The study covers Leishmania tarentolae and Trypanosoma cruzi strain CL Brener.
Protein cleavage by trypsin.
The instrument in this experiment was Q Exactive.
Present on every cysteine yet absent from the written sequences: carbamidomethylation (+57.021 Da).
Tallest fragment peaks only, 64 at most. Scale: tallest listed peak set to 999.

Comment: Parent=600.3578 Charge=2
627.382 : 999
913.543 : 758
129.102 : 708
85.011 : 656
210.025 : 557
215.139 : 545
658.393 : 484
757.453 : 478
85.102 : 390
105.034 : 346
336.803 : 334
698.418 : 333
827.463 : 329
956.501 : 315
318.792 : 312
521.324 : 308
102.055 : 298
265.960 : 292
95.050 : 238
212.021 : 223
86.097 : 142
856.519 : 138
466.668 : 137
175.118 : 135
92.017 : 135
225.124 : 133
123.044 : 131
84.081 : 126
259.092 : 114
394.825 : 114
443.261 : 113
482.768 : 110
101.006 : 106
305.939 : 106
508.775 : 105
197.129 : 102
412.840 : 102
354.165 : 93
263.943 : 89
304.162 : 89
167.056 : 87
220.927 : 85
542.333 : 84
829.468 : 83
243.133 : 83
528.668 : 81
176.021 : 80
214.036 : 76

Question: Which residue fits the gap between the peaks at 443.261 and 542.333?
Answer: A residue mass of 99.068, that of valine (V), matches the observed gap of 99.072.

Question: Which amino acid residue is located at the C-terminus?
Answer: That is arginine (R).

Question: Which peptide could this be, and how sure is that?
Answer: GTKGVVGELLAR, probability 0.99

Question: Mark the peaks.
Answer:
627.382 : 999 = n/a
913.543 : 758 = y9
129.102 : 708 = n/a
85.011 : 656 = n/a
210.025 : 557 = n/a
215.139 : 545 = n/a
658.393 : 484 = y6
757.453 : 478 = y7
85.102 : 390 = n/a
105.034 : 346 = n/a
336.803 : 334 = n/a
698.418 : 333 = n/a
827.463 : 329 = n/a
956.501 : 315 = n/a
318.792 : 312 = n/a
521.324 : 308 = y10(2+)
102.055 : 298 = imm. E
265.960 : 292 = n/a
95.050 : 238 = n/a
212.021 : 223 = n/a
86.097 : 142 = imm. L/I
856.519 : 138 = y8
466.668 : 137 = n/a
175.118 : 135 = y1
92.017 : 135 = n/a
225.124 : 133 = n/a
123.044 : 131 = n/a
84.081 : 126 = imm. K-NH3
259.092 : 114 = n/a
394.825 : 114 = n/a
443.261 : 113 = b5
482.768 : 110 = n/a
101.006 : 106 = n/a
305.939 : 106 = n/a
508.775 : 105 = n/a
197.129 : 102 = n/a
412.840 : 102 = n/a
354.165 : 93 = n/a
263.943 : 89 = n/a
304.162 : 89 = n/a
167.056 : 87 = n/a
220.927 : 85 = n/a
542.333 : 84 = b6
829.468 : 83 = n/a
243.133 : 83 = n/a
528.668 : 81 = n/a
176.021 : 80 = n/a
214.036 : 76 = n/a
Probable co-eluting peptide: ELEEAPLIER/2 at m/z 599.82, with b2 243.133, y2 304.162, y5 627.382, y6 698.418, y7 827.463, y8 956.501